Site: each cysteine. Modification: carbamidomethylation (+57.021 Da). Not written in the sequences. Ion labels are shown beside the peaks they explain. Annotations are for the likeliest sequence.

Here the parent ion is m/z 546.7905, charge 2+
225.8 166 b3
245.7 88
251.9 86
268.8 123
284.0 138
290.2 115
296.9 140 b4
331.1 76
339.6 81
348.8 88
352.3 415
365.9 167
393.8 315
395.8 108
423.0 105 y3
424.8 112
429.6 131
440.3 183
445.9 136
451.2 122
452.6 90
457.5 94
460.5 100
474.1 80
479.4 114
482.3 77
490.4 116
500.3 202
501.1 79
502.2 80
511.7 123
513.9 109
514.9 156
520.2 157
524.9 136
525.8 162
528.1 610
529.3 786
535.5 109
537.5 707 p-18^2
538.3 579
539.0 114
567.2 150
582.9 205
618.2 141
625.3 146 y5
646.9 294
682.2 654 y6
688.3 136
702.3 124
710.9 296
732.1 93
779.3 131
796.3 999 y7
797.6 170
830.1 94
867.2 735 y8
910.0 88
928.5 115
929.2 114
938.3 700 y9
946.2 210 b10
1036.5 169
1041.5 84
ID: GPAANGTTYIK (0.99)
Mods: none | Calculated monoisotopic mass: 1091.5611 Da | Share of listed intensity explained: 34% | Bonds covered: 7 of 10 | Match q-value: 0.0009 | Protein: Nucleoside ABC transporter membrane protein (C8U37_10731, A0A2T5ILF9) | Location: 307-317 | Residues whose order the peaks leave open: G1-P2, Y9-I10

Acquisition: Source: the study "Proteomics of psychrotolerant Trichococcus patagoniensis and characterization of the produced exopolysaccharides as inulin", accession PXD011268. The analysed material came from Trichococcus patagoniensis. Cells lysed by French press; 40 µg protein run briefly on SDS gel, Coomassie stained, reduced and carbamidomethylated, cut into 4 slices, in-gel trypsin digestion; nanoLC–LTQ-Orbitrap XL MS/MS. Sample details: strain: DSM 18806T; material: cells; treatment: growth at 30 °C; extract: French press lysate, in-gel tryptic digest; fraction: gel slice d. The proteins were cleaved with trypsin. These are CID spectra. Low-resolution MS/MS; allow 0.5 m/z on fragment masses.